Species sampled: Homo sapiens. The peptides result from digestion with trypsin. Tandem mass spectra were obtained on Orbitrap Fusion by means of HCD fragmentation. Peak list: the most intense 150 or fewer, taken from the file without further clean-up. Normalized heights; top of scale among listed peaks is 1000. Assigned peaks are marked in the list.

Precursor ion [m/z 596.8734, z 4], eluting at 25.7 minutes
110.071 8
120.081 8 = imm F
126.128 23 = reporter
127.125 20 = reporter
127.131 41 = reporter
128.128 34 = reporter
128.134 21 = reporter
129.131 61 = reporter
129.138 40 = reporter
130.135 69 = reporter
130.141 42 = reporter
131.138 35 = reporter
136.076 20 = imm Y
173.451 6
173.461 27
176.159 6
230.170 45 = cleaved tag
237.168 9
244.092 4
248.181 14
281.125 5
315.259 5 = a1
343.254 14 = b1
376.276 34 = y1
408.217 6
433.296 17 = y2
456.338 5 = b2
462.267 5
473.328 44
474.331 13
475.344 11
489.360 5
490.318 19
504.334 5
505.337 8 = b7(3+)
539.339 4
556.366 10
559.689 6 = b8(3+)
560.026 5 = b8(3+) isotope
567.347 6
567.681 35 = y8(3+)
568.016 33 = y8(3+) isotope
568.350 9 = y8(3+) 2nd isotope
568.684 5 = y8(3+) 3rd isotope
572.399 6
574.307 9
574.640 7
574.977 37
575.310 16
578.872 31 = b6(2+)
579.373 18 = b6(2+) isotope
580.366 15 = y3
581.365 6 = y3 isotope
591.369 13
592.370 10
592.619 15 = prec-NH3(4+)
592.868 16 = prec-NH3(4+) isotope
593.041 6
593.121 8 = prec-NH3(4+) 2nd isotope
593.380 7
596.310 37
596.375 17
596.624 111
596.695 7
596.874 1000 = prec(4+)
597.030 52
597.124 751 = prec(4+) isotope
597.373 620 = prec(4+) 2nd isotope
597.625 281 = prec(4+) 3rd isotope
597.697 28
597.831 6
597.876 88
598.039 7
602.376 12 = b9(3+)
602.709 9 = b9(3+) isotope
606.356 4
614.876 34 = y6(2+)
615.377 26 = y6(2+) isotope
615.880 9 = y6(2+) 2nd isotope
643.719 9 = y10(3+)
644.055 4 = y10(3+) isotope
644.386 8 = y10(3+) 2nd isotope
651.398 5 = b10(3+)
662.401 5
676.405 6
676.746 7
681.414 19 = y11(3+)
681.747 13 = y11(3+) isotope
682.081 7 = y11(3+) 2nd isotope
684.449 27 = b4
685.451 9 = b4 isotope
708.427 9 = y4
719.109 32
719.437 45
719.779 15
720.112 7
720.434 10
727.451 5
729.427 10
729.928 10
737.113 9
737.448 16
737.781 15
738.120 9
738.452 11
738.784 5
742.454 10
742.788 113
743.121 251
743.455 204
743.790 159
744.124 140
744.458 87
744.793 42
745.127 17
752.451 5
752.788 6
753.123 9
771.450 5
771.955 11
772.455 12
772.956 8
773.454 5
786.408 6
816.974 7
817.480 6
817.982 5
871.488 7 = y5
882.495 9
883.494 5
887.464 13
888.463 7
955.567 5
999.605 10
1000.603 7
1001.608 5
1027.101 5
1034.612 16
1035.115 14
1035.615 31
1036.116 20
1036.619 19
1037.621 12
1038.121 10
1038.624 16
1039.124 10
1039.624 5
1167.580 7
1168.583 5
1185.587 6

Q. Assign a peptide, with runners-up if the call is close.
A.
* [TMT6plex]-LILDK[TMT6plex]DK[TMT6plex]YQFGK[TMT6plex] | 0.99
Likely co-fragmented peptide: [TMT6plex]-INVYYNEATGGK[TMT6plex] [z=3] - 490.32: y3; 556.37: b3; 591.37: y4; 662.40: y5; 882.50: b5